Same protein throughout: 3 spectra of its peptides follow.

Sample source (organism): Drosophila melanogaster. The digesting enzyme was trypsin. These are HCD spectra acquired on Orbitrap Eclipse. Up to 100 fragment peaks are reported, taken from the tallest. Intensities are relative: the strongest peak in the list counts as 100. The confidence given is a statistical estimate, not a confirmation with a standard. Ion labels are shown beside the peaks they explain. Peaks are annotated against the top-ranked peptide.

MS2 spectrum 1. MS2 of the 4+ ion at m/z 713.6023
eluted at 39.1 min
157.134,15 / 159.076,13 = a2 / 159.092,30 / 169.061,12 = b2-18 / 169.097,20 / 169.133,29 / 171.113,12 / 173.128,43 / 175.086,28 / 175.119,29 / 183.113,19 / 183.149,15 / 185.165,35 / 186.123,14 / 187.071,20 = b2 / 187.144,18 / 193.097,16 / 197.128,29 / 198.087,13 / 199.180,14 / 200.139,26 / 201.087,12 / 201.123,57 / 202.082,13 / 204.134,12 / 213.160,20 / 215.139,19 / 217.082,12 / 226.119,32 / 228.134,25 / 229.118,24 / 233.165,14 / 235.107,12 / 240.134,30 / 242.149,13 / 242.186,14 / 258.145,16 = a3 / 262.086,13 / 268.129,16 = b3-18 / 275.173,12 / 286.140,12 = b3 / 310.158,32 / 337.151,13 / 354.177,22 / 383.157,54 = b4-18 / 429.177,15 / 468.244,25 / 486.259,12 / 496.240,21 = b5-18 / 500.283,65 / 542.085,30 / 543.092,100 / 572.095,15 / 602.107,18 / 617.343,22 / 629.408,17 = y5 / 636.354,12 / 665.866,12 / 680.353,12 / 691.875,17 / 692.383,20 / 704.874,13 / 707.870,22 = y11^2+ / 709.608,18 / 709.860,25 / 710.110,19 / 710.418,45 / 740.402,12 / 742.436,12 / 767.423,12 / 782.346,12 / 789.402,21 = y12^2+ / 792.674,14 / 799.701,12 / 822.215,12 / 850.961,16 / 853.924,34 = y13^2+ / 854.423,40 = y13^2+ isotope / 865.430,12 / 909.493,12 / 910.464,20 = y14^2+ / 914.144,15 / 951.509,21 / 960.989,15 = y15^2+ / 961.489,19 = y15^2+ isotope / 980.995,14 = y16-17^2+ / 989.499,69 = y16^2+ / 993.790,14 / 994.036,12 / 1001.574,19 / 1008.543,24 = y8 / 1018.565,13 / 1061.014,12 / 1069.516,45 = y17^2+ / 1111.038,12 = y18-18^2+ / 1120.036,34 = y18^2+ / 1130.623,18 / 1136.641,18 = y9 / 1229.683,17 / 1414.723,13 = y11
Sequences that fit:
- EGVDIVTC(+57.02)GTLEYYDKTYDRINVK - high

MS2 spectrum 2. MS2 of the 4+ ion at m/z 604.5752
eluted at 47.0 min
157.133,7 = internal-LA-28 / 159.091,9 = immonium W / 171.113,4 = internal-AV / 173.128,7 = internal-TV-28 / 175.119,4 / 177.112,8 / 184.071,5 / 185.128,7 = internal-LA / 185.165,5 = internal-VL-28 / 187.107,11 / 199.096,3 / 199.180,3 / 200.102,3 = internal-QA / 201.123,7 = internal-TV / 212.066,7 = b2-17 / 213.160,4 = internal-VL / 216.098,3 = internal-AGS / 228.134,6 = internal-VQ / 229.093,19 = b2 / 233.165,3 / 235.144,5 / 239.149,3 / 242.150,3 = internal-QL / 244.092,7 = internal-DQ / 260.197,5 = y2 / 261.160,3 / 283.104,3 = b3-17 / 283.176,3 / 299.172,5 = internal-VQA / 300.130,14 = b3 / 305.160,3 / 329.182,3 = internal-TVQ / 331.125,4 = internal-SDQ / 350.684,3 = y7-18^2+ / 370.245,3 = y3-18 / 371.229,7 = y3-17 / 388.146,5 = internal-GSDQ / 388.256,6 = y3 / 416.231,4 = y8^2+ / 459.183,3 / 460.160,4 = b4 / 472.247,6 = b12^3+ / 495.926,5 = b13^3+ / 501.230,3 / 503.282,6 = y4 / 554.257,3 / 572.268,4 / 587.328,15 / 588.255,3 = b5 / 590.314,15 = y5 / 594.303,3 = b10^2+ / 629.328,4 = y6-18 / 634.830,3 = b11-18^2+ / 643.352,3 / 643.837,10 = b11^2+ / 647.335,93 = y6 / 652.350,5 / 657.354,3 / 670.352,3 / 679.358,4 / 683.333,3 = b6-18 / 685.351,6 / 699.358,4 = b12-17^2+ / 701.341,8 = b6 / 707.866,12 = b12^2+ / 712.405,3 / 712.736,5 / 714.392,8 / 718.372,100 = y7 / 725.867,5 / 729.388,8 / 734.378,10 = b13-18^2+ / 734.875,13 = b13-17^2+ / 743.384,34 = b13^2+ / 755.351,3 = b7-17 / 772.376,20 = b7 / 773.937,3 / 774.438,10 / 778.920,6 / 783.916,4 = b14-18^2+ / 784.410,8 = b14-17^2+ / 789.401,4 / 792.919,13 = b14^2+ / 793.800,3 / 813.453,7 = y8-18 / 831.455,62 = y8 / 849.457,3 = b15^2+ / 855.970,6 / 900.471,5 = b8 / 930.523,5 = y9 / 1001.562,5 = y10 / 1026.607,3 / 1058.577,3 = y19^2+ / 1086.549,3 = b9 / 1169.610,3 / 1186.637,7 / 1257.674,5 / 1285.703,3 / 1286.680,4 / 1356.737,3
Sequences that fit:
- NNAC(+57.02)KLAKWTVQAVLAGSDQLK - high

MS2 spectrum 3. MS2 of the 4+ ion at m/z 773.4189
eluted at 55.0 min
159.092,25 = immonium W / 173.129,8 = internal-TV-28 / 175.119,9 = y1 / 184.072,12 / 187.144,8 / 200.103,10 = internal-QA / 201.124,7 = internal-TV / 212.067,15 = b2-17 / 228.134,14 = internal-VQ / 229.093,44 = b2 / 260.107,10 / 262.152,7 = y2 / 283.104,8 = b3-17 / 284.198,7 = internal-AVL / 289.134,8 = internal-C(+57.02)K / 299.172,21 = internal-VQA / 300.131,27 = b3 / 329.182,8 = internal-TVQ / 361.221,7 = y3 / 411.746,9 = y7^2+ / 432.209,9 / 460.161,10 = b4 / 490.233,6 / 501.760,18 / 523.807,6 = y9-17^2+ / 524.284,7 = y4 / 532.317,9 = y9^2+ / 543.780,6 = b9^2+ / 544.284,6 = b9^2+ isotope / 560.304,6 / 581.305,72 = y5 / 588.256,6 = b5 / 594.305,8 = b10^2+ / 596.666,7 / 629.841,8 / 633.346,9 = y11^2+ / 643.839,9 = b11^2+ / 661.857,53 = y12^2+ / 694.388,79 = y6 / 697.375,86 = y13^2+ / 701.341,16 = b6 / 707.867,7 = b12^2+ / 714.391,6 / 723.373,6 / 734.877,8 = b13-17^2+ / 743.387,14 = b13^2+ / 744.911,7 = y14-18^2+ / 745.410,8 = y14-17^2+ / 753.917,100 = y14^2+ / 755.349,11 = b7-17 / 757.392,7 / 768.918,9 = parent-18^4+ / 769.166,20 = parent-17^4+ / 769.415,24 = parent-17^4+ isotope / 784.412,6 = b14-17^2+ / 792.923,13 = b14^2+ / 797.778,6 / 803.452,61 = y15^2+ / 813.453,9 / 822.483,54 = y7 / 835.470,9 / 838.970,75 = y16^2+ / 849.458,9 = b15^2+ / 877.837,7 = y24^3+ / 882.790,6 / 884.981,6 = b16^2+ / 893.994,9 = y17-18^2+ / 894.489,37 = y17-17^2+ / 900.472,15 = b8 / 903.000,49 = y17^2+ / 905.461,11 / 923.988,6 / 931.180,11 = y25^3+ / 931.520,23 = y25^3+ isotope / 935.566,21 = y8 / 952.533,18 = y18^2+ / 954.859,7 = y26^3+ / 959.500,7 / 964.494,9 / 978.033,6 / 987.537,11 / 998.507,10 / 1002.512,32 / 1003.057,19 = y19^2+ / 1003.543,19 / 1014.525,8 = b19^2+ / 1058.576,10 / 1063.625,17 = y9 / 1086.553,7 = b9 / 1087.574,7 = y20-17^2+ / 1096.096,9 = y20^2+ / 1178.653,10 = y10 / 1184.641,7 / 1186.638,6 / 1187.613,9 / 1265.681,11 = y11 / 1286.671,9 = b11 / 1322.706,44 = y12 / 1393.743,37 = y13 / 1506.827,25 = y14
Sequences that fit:
- NNAC(+57.02)KLAKWTVQAVLAGSDQLKLGYVSR - high

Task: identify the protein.
Eukaryotic translation initiation factor 3 subunit D-1 (eIF3d1, Q9VCK0).

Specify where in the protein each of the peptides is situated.
EGVDIVTCGTLEYYDKTYDRINVK (195-218), NNACKLAKWTVQAVLAGSDQLK (434-455), NNACKLAKWTVQAVLAGSDQLKLGYVSR (434-461).

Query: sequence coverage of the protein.
52 of its 560 residues (9%).